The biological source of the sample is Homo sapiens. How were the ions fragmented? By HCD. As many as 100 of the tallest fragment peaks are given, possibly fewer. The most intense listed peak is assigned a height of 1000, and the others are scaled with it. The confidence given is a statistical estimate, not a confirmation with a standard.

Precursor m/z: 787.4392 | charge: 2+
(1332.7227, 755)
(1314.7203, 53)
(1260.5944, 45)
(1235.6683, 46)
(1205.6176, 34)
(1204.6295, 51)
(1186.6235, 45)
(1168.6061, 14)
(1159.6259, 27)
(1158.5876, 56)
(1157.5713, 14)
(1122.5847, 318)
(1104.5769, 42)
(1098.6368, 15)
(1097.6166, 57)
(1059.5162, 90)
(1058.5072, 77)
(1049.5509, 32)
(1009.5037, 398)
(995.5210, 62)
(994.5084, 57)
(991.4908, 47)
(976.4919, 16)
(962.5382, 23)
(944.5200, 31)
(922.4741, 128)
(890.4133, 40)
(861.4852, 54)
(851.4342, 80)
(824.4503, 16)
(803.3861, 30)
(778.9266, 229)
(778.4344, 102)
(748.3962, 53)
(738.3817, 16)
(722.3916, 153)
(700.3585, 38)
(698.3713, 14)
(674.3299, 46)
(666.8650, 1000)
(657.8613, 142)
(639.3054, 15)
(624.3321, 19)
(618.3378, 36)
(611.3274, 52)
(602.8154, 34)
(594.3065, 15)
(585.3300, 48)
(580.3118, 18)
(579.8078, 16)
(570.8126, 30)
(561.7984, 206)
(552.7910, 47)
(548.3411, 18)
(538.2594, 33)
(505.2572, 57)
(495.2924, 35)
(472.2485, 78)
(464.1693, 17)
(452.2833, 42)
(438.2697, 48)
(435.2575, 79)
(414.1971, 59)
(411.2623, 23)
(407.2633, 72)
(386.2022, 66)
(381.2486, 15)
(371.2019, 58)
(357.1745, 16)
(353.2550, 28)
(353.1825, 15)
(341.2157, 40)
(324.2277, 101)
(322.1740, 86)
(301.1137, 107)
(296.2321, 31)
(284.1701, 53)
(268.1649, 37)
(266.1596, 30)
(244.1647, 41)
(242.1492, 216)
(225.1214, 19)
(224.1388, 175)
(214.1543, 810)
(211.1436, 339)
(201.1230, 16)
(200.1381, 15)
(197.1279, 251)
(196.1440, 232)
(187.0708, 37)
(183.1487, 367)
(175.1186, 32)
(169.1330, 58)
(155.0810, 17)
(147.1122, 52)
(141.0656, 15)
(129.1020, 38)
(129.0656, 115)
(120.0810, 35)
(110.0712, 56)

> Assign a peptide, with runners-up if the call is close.
QIPIISAEHLTSHK, probability 99%

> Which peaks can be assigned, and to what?
- y1, 147.1122
- y2, 284.1701
- y3, 371.2019
- y4, 472.2485
- y5, 585.3300
- y6, 722.3916
- y7, 851.4342
- y8, 922.4741
- y9, 1009.5037
- y9^2+, 505.2572
- y10, 1122.5847
- y10^2+, 561.7984
- y11, 1235.6683
- y11^2+, 618.3378
- y12, 1332.7227
- y12^2+, 666.8650
- b2, 242.1492
- b4, 452.2833
- y1-18, 129.1020
- y2-18, 266.1596
- y9-18, 991.4908
- y10-18, 1104.5769
- y10-18^2+, 552.7910
- y12-18, 1314.7203
- y12-18^2+, 657.8613
- b2-18, 224.1388
- b2-17, 225.1214
- b3-17, 322.1740
- b4-17, 435.2575
- b5-17, 548.3411
- a2, 214.1543
- precursor-18^2+, 778.4344
- precursor-17^2+, 778.9266
- int IP-28, 183.1487
- int IS, 201.1230
- int IP, 211.1436
- int IPI, 324.2277
- immonium H, 110.0712

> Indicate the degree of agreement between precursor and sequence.
Theoretical m/z 787.4385; mass error +0.9 ppm.